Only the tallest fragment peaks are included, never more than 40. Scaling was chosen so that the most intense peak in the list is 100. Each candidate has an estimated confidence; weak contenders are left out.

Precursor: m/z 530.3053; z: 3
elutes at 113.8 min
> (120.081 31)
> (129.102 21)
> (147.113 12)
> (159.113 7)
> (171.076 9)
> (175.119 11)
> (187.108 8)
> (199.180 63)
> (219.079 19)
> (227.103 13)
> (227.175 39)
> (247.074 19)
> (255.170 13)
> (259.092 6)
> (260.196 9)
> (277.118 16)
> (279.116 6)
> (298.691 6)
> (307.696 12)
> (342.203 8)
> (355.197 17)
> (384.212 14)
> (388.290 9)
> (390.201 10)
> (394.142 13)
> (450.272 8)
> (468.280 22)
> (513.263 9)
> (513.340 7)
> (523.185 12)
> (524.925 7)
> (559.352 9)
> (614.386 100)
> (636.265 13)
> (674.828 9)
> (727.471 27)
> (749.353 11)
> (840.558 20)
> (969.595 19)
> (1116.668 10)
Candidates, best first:
#1 LLDMFELLPEKLK, probability 99%
Modified residues: none | Error: -0.3 ppm | Matched intensity: 81% | Bond coverage: 10 of 12 | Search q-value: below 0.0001 | Protein: Alkaline phosphatase family protein (BATR1942_04415, A0ABM5LVE3) | Residues: 191-203 | Taxon: Bacillus atrophaeus | Measured neutral mass: 1587.894 Da | Stretches of unproven order: P9-E10
Ions assigned: y5+ (614.386); a2+ (199.180); b2+ (227.175); imm(F) (120.081); y6+ (727.471); int(LPEK) (468.280); y1-H2O+ (129.102); y7+ (840.558); y8+ (969.595); int(DM) (247.074); int(DM-CO) (219.079); int(PEK) (355.197); int(FE) (277.118); int(DMF) (394.142); int(PE) (227.103); y1+ (147.113); y5++ (307.696); int(DMFE) (523.185); b6+ (749.353); int(FEL) (390.201); y9+ (1116.668); y2+ (260.196); y3+ (388.290); b3+ (342.203); int(MF) (279.116); y5-H2O++ (298.691)

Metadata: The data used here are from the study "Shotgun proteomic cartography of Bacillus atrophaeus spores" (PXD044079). Organism: Bacillus atrophaeus ATCC 9372. Conditions of this sample: strain: ATCC 9372; material: spores; extract: SDS-PAGE single band, trypsin digest. Digested with trypsin. Source instrument: Q Exactive HF.